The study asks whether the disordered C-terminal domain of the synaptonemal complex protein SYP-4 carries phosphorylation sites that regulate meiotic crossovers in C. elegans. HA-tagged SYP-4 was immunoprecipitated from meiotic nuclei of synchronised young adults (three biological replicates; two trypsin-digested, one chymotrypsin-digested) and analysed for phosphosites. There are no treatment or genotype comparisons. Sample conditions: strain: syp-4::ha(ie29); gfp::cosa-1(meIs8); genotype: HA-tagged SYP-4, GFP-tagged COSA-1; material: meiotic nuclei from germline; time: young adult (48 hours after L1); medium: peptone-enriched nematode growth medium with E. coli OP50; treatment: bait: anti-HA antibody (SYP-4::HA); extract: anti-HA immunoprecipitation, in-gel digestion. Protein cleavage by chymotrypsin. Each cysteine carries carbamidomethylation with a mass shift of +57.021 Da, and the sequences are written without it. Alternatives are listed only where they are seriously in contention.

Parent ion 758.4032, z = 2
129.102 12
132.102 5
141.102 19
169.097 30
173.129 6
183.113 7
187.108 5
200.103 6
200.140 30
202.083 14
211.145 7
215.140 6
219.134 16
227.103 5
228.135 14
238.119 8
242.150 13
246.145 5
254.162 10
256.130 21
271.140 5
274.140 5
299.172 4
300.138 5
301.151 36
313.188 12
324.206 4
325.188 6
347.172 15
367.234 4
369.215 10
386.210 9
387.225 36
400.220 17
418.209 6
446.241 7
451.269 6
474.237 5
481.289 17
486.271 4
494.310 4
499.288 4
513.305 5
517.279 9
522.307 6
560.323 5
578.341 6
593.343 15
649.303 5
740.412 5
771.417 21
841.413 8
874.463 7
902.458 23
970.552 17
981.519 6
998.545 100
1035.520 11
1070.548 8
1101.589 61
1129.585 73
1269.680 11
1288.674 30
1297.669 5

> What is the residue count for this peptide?
The peptide has 14 residues.

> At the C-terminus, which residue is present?
The residue is leucine or isoleucine (L/I).

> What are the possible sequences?
- NLPRPPPPEMPASL 0.99

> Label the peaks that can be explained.
y1 = 132.102 | PA-CO internal = 141.102 | PA internal = 169.097 | a2 = 200.140 | LP internal = 211.145 | y2 = 219.134 | PE internal = 227.103 | b2 = 228.135 | PAS-H2O internal = 238.119 | PR internal = 254.162 | PAS internal = 256.130 | MPA internal = 300.138 | b3 = 325.188 | y4-H2O = 369.215 | y4 = 387.225 | b4 = 481.289 | b5 = 578.341 | PPPPEM internal = 649.303 | y8 = 841.413 | a9 = 970.552 | b9-NH3 = 981.519 | b9 = 998.545 | y10 = 1035.520 | a10 = 1101.589 | b10 = 1129.585 | a12 = 1269.680 | y12 = 1288.674 | b12 = 1297.669